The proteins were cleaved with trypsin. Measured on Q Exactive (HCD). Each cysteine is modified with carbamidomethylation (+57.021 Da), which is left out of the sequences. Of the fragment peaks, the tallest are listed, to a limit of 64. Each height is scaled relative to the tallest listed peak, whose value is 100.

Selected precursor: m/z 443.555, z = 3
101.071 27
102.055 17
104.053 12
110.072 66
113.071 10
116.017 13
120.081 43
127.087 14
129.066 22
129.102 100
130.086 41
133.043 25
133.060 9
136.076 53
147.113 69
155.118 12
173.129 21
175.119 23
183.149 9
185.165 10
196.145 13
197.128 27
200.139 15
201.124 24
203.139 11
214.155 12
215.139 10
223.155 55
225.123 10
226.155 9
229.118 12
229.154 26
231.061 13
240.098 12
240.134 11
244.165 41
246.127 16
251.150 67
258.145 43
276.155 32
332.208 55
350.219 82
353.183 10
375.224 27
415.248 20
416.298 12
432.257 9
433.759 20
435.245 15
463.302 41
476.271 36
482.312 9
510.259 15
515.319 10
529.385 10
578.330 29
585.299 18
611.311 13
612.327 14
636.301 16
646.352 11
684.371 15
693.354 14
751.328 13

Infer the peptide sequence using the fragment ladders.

Charge 3+ and m/z 443.555 put the neutral mass of the precursor at 1327.643 Da.

y series, read from the C-terminus, beginning at water plus a proton (19.018):
y1 147.113: +128.095 = K
y2 276.155: +129.042 = E
y3 375.224: +99.069 = V
y4 476.271: +101.047 = T
y5 636.301: +160.030 = C(+57.02)
y6 751.328: +115.027 = D
Last y -> MH+ (whole peptide): 577.32 = a gap of unknown composition

b series | from N-terminus | start H+ (1.007):
b2 251.150: +250.143 = possibly H + L/I (order not shown)
b3 350.219: +99.069 = V
b4 463.302: +113.083 = L/I
b5 578.330: +115.028 = D
b6 693.354: +115.024 = D

These singly charged ions give only part of the sequence: {250.143}VLDDCTVEK. Any L could be I.

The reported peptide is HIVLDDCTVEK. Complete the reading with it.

250.143 Da is HI, whose residues add up to 250.143.
Whole peptide: calculated 1327.644 Da, measured 1327.643.

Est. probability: 99%
Peak identities: 102.055 [Imm-E]; 110.072 [Imm-H]; 129.102 [y1-H2O]; 130.086 [y1-NH3]; 133.043 [Imm-C(cam)]; 147.113 [y1]; 173.129 [int(TV-CO)]; 201.124 [int(TV)]; 223.155 [a2]; 229.118 [int(LD)]; 231.061 [int(DD)]; 251.150 [b2]; 258.145 [y2-H2O]; 276.155 [y2]; 332.208 [b3-H2O]; 350.219 [b3]; 375.224 [y3]; 463.302 [b4]; 476.271 [y4]; 578.330 [b5]; 636.301 [y5]; 693.354 [b6]; 751.328 [y6]